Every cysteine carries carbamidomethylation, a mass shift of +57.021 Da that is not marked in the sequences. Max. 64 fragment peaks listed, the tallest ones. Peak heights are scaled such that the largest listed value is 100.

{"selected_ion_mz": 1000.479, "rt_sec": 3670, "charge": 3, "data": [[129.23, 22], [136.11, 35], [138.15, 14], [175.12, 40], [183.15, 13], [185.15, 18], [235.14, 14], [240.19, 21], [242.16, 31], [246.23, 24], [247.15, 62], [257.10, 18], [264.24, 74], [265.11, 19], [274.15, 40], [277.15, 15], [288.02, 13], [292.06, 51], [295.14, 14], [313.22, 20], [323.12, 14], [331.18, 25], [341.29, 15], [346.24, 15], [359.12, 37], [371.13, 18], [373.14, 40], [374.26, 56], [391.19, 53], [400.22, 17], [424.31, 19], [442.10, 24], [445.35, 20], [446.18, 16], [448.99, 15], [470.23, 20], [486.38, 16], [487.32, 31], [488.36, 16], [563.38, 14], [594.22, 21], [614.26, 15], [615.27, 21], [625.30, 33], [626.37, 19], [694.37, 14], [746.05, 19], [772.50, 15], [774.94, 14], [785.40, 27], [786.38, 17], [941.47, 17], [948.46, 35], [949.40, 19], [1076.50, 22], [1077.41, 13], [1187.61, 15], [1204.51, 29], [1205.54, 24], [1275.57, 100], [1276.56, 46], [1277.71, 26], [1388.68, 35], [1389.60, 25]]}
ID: QYVLQSDGVQQTTYLAQQYCHEAIR [very high, 99%]
Modified residues: only the fixed ones; Theoretical neutral mass: 2998.4243 Da; Explained intensity: 54%; Bonds covered: 12 of 24; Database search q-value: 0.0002; Source protein: All trans-polyprenyl-diphosphate synthase PDSS1 (PDSS1, Q5T2R2); Location: 365-389; Observed mass: 2998.415 Da
Identified fragments: 175.12 = y_1+ | 359.12 = y_3+ | 625.30 = y_5+ | 313.22 = y_5++ | 785.40 = y_6+ | 948.46 = y_7+ | 1076.50 = y_8+ | 1204.51 = y_9+ | 1275.57 = y_10+ | 1388.68 = y_11+ | 941.47 = y_15++ | 292.06 = b_2+ | 391.19 = b_3+ | 341.29 = y_3-H2O+ | 470.23 = y_4-H2O+ | 274.15 = b_2-H2O+ | 373.14 = b_3-H2O+ | 614.26 = b_5-H2O+ | 615.27 = b_5-NH3+ | 264.24 = a_2+ | 136.11 = imm Y | 786.38 = y_6+ M+1 | 949.40 = y_7+ M+1 | 1077.41 = y_8+ M+1 | 1205.54 = y_9+ M+1 | 1276.56 = y_10+ M+1 | 1389.60 = y_11+ M+1

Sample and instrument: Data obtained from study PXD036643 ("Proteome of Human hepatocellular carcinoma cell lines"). Source species: Homo sapiens. Experimental condition: run type: fraction series; strain: HCCLM3; material: cultured cells; health: hepatocellular carcinoma; medium: DMEM with 10% fetal bovine serum; extract: whole-cell lysate tryptic peptides, high-pH reversed-phase fractionated; fraction: 5. The proteins were cleaved with trypsin. Fragment spectra were generated by HCD and measured on Q Exactive HF. Fragments were measured at unit resolution, so match them within 0.5 m/z.